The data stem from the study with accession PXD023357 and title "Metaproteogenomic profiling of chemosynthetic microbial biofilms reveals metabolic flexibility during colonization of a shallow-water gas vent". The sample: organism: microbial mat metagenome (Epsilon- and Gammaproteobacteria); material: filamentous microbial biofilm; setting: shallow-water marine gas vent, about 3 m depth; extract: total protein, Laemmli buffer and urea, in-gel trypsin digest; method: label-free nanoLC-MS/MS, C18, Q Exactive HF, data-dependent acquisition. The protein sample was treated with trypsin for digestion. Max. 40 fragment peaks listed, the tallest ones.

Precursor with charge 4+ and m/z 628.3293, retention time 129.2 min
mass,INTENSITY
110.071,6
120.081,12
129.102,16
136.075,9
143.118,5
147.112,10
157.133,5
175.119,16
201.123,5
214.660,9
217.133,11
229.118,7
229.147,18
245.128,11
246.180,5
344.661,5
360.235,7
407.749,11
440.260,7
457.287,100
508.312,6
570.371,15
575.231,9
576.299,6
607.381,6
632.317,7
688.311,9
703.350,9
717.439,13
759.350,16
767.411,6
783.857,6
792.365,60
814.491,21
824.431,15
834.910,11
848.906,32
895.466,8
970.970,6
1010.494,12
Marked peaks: {"y1": 175.119, "y3": 360.235, "y4": 457.287, "y4^2": 229.147, "y5": 570.371, "y6": 717.439, "y7": 814.491, "y7^2": 407.749, "b10^2": 576.299, "b14^2": 792.365, "b15^2": 848.906, "b17^2": 970.970, "y4-NH3": 440.260, "b14-NH3^2": 783.857, "SL internal": 201.123, "PF-CO internal": 217.133, "DI internal": 229.118, "PF internal": 245.128, "imm(H)": 110.071, "imm(F)": 120.081}
Peptide: KSGINSLQWHMGEDIPFIPGKR, fairly confident, 90%
Calculated monoisotopic mass: 2509.2900 Da
Error: -0.8 ppm
Share of listed intensity explained: 68%
Observed mass: 2509.288 Da